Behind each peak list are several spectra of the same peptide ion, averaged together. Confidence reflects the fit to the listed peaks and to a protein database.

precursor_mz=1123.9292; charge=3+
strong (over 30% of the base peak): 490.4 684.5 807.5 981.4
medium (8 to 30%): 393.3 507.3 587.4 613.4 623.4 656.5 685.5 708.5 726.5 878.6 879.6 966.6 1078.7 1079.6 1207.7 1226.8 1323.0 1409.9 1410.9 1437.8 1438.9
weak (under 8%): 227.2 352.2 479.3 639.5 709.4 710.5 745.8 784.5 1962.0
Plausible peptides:
* LSPEDIAPPPPPVVPPSGANPYVLSAPSPNPPAK	probable
PTMs: none
Monoisotopic mass: 3368.7656 Da
Cleavages seen: 8 of 33
Residues whose order the peaks leave open: L1-A7, P8-V14, P15-N20, P21-V23, L24-S25, P29-K34
Peak identities: 623.4 is y6, 708.5 is b7-H2O, 709.4 is b7-H2O 13C, 710.5 is y7, 726.5 is b7, 807.5 is y8, 878.6 is y9, 879.6 is y9 13C, 981.4 is y20++, 1078.7 is y11, 1079.6 is y11 13C, 1323.0 is y27++, 1409.9 is b14, 1410.9 is b14 13C, 1437.8 is y14, 1438.9 is y14 13C

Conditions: The material is from Zea mays. Fragmentation was done with HCD. Low-resolution MS/MS; allow 0.5 m/z on fragment masses.